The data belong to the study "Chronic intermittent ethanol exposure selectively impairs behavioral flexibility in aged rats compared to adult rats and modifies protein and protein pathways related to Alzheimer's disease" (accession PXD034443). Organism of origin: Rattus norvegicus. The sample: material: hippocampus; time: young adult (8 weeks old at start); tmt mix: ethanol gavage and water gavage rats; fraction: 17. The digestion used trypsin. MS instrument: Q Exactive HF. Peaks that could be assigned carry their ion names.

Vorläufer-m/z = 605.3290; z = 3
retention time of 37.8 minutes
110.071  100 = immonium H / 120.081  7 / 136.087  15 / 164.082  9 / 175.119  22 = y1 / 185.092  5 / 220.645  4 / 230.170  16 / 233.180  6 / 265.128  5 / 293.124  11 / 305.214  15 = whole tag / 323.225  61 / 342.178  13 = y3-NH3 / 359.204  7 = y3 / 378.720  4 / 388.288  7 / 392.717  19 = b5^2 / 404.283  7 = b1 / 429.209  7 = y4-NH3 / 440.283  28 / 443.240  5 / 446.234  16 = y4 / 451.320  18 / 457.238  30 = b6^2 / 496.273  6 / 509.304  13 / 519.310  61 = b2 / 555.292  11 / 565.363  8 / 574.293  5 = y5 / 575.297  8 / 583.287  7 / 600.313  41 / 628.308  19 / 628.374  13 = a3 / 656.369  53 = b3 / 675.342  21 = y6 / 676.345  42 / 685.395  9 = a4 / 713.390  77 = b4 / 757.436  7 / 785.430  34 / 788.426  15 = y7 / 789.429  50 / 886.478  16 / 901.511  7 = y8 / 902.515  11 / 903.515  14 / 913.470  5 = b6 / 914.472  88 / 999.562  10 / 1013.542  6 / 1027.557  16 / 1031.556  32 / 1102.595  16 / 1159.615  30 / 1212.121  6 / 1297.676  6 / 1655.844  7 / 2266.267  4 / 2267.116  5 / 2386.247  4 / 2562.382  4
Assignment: (tmtpro)-VDHGAEIITQSPSR (very strong, 99%)
Error: -0.2 ppm; Intensity explained: 41%; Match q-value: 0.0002; Protein: Microtubule-associated protein 2 (Map2, P15146); Precursor neutral mass: 1812.965 Da; Order not fixed by the main ion series: P12-S13